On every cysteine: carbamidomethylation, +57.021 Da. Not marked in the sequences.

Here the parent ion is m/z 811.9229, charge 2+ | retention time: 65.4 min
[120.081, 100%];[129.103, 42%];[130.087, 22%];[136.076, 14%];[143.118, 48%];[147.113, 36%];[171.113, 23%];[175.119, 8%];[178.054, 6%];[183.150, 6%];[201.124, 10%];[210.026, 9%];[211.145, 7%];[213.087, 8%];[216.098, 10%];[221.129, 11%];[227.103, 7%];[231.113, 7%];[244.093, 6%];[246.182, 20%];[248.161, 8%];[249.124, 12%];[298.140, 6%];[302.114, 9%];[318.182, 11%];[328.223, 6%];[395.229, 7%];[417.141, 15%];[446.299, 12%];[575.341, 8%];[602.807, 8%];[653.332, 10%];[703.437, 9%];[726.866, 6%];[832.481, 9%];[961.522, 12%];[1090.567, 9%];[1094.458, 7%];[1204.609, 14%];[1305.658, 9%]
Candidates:
1. GIFTNEEEKESIVK, 99%
Modified residues: none; Chemical formula: C71H115N17O26; Mass error: +7.0 ppm; Share of listed intensity explained: 79%; Cleavages seen: 11 of 13; Observed mass: 1621.831 Da
What each peak is: 120.08 [immonium F], 143.12 [a2], 129.10 [y1-H2O], 147.11 [y1], 171.11 [b2], 130.09 [y1-NH3], 246.18 [y2], 1204.61 [y10], 961.52 [y8], 249.12 [FT internal], 446.30 [y4], 318.18 [b3], 221.13 [FT-CO internal], 216.10 [TN internal], 201.12 [SI internal], 653.33 [y11++], 1305.66 [y11], 1090.57 [y9], 703.44 [y6], 832.48 [y7], 602.81 [y10++], 575.34 [y5], 231.11 [FT-H2O internal], 244.09 [NE internal], 726.87 [y12++]

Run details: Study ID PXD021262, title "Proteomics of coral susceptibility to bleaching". Conditions of this sample: organism: Montipora capitata; material: coral tissue and skeletal matrix. Cleaved with trypsin. Fragmentation: HCD; instrument: Q Exactive.